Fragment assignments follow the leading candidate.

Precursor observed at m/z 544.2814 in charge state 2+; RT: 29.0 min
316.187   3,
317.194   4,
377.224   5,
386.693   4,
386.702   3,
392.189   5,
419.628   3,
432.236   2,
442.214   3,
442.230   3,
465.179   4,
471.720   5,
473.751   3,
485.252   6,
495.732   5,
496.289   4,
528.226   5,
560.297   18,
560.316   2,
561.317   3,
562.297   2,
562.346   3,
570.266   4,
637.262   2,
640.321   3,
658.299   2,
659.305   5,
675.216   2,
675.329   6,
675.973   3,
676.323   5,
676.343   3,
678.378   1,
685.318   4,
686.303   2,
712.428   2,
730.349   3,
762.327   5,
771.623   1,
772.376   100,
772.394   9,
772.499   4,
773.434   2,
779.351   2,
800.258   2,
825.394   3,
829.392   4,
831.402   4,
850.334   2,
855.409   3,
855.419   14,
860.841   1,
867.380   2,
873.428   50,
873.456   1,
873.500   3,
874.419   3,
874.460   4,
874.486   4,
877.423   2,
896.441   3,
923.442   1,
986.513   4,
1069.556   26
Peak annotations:
772.376 → y6
873.428 → y7
560.297 → y4
485.252 → y8-NH3^2+
675.329 → y5
386.693 → y6^2+
986.513 → y8
316.187 → b3
855.409 → y7-H2O
825.394 → b7-NH3
432.236 → y3
658.299 → y5-NH3
What it could be:
#1 TLTPDQWAR: 99%
Mods: none
Molecular formula: C48H74N14O15
Calculated mass: 1086.5458 Da
Intensity explained: 50%
Bonds covered: 6 of 8
Observed mass: 1086.548 Da
Order not fixed by the main ion series: W7-R9

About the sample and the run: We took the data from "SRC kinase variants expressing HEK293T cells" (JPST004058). The specimen is from Homo sapiens. Proteolysis was carried out with trypsin.